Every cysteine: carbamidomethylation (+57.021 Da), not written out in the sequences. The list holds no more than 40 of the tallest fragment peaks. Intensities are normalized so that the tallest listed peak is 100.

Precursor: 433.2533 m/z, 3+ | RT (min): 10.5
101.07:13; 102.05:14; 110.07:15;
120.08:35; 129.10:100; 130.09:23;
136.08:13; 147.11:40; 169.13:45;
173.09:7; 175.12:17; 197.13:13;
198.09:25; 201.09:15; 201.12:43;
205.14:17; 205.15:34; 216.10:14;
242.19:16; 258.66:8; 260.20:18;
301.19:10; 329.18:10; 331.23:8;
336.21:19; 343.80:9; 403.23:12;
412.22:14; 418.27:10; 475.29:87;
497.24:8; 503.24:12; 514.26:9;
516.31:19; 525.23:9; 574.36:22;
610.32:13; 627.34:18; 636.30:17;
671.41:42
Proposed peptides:
1. LKAEGQPVGSALK	99%
Modified residues: none
Precursor mass error: -1.6 ppm
Intensity explained: 74%
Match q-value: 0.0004
Protein match: Leucine-rich PPR motif-containing protein, mitochondrial (Lrpprc, Q6PB66)
Precursor neutral mass: 1296.738 Da
Annotation: 101.07 [imm. Q]; 102.05 [imm. E]; 129.10 [y1-H2O+]; 130.09 [y1-NH3+]; 147.11 [y1+]; 169.13 [internal PV-CO]; 173.09 [internal AE-CO]; 197.13 [internal PV]; 198.09 [internal GSA-H2O]; 201.09 [internal AE]; 201.12 [y4-NH3++]; 216.10 [internal GSA]; 242.19 [b2+]; 260.20 [y2+]; 329.18 [y10+++]; 331.23 [y3+]; 336.21 [y7++]; 403.23 [b8-H2O++]; 412.22 [internal PVGSA]; 418.27 [y4+]; 475.29 [y5+]; 574.36 [y6+]; 610.32 [b6-NH3+]; 627.34 [b6+]; 671.41 [y7+]

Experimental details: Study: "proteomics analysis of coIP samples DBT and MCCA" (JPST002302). Origin (species): Mus musculus. Recorded for this sample: genotype: wild type; treatment: IgG control pull-down. Enzymatic digestion was performed using trypsin. Acquisition details: instrument Q Exactive, fragmentation HCD.